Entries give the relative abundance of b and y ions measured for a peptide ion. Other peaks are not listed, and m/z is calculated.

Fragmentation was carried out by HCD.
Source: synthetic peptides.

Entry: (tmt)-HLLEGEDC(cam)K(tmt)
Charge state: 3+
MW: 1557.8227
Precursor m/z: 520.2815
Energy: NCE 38
• 184.118 = 4% b1^2
• 240.660 = 11% b2^2
• 268.657 = 9% y2^2
• 297.202 = 9% b3^2
• 326.170 = 3% y3^2
• 361.724 = 10% b4^2
• 367.229 = 100% b1
• 376.276 = 57% y1
• 390.234 = 10% b5^2
• 454.756 = 1% b6^2
• 480.313 = 96% b2
• 512.269 = 1% b7^2
• 536.306 = 48% y2
• 593.397 = 25% b3
• 651.333 = 33% y3
• 722.440 = 10% b4
• 779.461 = 6% b5
• 780.376 = 3% y4
• 837.397 = 13% y5
• 908.504 = 2% b6
• 966.440 = 4% y6
• 1023.531 = 2% b7

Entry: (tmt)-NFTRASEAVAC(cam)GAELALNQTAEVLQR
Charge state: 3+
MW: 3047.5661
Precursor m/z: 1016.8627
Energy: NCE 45
• 175.119 = 100% y1
• 303.178 = 20% y2
• 344.213 = 35% b1
• 374.719 = 8% b4^2
• 416.262 = 27% y3
• 453.753 = 4% b6^2
• 491.282 = 26% b2
• 515.330 = 46% y4
• 518.275 = 58% b7^2
• 553.793 = 63% b8^2
• 592.329 = 20% b3
• 603.327 = 48% b9^2
• 638.846 = 31% b10^2
• 644.373 = 18% y5
• 715.410 = 30% y6
• 718.861 = 31% b11^2
• 747.372 = 68% b12^2
• 782.891 = 34% b13^2
• 816.457 = 25% y7
• 847.412 = 47% b14^2
• 903.954 = 6% b15^2
• 906.500 = 5% b6
• 944.516 = 15% y8
• 1035.542 = 29% b7
• 1058.559 = 33% y9
• 1106.579 = 23% b8
• 1171.643 = 23% y10
• 1205.648 = 20% b9
• 1242.680 = 21% y11
• 1276.685 = 16% b10
• 1355.764 = 8% y12
• 1493.737 = 6% b12

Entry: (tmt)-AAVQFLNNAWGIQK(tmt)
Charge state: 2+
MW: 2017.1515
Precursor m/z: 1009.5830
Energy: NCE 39
• 301.207 = 51% b1
• 372.244 = 100% b2
• 376.276 = 60% y1
• 471.313 = 64% b3
• 504.334 = 50% y2
• 580.325 = 1% y8^2
• 599.371 = 72% b4
• 617.418 = 13% y3
• 674.440 = 43% y4
• 746.440 = 36% b5
• 859.524 = 16% b6
• 860.519 = 27% y5
• 931.556 = 10% y6
• 973.567 = 11% b7
• 1045.599 = 7% y7
• 1087.610 = 12% b8
• 1158.647 = 11% b9
• 1159.642 = 11% y8
• 1272.726 = 4% y9
• 1344.726 = 2% b10
• 1401.748 = 2% b11
• 1419.795 = 3% y10